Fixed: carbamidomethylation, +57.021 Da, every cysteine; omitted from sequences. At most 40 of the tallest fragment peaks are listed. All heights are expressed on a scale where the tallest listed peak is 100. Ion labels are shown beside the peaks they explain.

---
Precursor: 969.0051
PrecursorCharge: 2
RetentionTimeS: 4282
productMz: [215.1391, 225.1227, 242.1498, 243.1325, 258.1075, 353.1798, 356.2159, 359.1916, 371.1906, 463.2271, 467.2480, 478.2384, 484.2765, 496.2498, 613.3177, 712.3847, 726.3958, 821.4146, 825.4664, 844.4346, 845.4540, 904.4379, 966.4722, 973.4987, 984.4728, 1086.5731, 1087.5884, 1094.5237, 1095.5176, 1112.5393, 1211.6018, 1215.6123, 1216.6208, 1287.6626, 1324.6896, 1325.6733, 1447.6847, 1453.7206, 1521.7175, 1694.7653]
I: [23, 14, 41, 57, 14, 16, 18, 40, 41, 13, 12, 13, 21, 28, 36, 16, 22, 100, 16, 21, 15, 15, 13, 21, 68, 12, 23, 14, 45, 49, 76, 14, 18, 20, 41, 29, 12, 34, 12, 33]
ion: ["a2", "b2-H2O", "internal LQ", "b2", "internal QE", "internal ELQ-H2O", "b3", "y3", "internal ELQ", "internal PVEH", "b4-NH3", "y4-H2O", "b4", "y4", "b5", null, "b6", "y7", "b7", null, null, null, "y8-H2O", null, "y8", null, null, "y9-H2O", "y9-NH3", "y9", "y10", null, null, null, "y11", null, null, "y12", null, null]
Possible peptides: {"LELQELVQYPVEHPDK": "99%"}
Mods: none
Chemical formula: C88H137N21O28
Precursor mass error: +0.8 ppm
Bond coverage: 10 of 15
Observed mass: 1935.996 Da
Order taken from the database: L1-E2, P10-E12, P14-K16

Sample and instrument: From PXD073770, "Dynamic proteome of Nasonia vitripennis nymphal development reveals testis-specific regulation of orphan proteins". Sample origin: Nasonia vitripennis. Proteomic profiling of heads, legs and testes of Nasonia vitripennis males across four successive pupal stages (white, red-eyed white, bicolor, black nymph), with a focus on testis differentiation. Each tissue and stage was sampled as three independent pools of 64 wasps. Proteolytic enzyme: trypsin. Instrument for these spectra: Q Exactive HF.